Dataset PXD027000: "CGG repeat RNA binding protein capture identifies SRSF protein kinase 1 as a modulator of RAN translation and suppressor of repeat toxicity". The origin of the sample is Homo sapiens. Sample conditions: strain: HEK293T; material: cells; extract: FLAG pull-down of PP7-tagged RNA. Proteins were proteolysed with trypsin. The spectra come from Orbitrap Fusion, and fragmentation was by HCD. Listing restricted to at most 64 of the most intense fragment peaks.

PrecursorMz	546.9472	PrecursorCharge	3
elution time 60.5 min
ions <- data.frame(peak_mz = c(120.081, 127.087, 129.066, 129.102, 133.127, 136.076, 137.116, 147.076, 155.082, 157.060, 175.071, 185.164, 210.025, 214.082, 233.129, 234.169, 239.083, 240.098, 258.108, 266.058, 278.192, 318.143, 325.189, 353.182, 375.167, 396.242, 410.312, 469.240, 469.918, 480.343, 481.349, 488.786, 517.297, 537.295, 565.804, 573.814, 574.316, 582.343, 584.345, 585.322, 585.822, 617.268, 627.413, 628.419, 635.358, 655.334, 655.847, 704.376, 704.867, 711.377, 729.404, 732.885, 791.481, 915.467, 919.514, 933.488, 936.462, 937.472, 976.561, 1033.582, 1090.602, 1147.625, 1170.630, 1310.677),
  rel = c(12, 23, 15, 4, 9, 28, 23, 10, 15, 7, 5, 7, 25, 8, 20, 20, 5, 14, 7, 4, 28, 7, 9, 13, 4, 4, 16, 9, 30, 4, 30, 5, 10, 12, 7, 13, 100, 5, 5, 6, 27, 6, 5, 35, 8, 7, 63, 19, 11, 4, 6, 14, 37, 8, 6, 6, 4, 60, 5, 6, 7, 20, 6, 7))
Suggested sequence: SSGPYGGGGQYFAK[Label:2H(4)]PR[Label:13C(6)]
Chance of being right: 99%
Protein's organism: Homo sapiens
Measured neutral mass: 1637.820 Da
Annotated peaks: {"120.081": "Imm-F", "127.087": "GP-28 internal", "136.076": "Imm-Y", "147.076": "a2", "155.082": "GP internal", "157.060": "b2-18", "175.071": "b2", "214.082": "b3-18", "278.192": "y2", "318.143": "GPY internal", "375.167": "GPYG internal", "396.242": "y6(2+)", "410.312": "y3", "469.918": "y13(3+)", "481.349": "y4", "488.786": "y8(2+)", "517.297": "y9(2+)", "537.295": "y10-17(2+)", "565.804": "y11-17(2+)", "574.316": "y11(2+)", "628.419": "y5", "655.847": "y12(2+)", "704.376": "y13(2+)", "732.885": "y14(2+)", "791.481": "y6", "976.561": "y8", "1033.582": "y9", "1090.602": "y10", "1147.625": "y11", "1310.677": "y12"}